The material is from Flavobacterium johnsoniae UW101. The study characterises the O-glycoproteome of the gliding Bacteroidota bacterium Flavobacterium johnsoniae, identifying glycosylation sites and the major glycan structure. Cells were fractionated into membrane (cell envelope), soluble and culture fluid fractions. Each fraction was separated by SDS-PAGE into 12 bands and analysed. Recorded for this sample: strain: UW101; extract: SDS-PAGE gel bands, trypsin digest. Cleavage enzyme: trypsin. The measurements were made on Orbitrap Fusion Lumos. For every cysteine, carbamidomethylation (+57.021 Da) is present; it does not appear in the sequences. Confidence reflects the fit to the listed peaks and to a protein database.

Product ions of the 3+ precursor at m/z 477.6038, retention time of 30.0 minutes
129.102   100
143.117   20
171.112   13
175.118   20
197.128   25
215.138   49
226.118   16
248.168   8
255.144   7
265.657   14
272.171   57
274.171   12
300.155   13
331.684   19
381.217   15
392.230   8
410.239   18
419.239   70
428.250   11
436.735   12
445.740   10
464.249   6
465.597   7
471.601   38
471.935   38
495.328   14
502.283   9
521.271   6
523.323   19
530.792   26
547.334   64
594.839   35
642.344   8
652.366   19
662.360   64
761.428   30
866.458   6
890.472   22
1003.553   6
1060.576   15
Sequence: EIKGIEVDKFPR
Conf.: 99%
Lower-ranked matches: none found
Mods: none
Precursor error: -2.3 ppm
Cleavages seen: 10 of 11
From protein: Aspartate--tRNA ligase (aspS, A5FKJ2)
Stretches of unproven order: E1-I2
Fragment ions: y1 at 175.118 | y2 at 272.171 | y3 at 419.239 | y4 at 547.334 | y4++ at 274.171 | y5 at 662.360 | y5++ at 331.684 | y6 at 761.428 | y6++ at 381.217 | y7 at 890.472 | y7++ at 445.740 | y8 at 1003.553 | y8++ at 502.283 | y9 at 1060.576 | y9++ at 530.792 | y10++ at 594.839 | b4 at 428.250 | y2-NH3 at 255.144 | y4-NH3++ at 265.657 | y7-H2O++ at 436.735 | b4-H2O at 410.239 | b5-H2O at 523.323 | b6-H2O at 652.366 | b8-H2O at 866.458 | a2 at 215.138 | precursor-H2O+++ at 471.601 | internal GI-CO at 143.117 | internal GI at 171.112 | internal GIE at 300.155 | precursor-H2O+++ isotope at 471.935